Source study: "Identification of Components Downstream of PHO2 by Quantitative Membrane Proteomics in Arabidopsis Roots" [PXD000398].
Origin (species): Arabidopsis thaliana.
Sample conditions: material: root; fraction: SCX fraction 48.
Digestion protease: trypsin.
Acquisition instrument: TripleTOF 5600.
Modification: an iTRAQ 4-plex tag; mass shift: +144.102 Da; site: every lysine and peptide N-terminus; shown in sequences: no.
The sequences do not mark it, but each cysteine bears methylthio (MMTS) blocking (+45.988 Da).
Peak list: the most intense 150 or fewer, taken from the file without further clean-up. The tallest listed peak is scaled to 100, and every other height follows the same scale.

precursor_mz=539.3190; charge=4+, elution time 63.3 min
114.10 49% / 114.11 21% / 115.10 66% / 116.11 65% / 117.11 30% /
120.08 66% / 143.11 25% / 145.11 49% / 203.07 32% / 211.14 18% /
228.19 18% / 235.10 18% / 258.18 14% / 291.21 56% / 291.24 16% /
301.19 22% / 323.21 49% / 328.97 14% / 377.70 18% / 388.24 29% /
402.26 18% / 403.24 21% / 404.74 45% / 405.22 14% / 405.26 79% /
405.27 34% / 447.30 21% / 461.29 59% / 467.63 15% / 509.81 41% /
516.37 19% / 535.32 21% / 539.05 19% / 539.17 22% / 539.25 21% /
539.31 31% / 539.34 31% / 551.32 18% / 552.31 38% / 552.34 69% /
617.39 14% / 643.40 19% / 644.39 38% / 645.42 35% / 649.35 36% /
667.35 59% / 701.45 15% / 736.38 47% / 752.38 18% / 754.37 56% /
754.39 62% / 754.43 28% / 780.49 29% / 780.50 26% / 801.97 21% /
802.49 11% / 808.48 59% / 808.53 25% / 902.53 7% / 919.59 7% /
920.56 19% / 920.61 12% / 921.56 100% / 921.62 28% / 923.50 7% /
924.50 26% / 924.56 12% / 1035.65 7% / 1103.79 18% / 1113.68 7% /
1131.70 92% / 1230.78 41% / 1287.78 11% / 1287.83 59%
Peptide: VKEYIPIVGISDFNK
Confidence: 0.99
Mods: only the fixed ones; Elemental formula: C93[13C]9H164N21[15N]3O26; Theoretical neutral mass: 2153.2462 Da; Mass error: +0.3 ppm; Explained intensity: 55%; Bond coverage: 12 of 14; Measured neutral mass: 2153.247 Da; Stretches of unproven order: V1-K2, N14-K15
Assignments:
mz,ion
921.56,b5
1131.70,b7
405.26,y2
115.10,tag reporter
116.11,tag reporter
754.39,y5
461.29,b5 2+
667.35,y4
808.48,b4
323.21,b3 2+
114.10,tag reporter
145.11,intact tag
736.38,y5-H2O
404.74,b4 2+
509.81,b6 2+
1230.78,b8
644.39,b9 2+
649.35,y4-H2O
645.42,b3
203.07,int(SD)
117.11,tag reporter
388.24,y2-NH3
924.50,y7
801.97,b12 2+
114.11,tag reporter
516.37,b2
211.14,int(IP)
377.70,y5 2+
1287.78,b9
1113.68,b7-H2O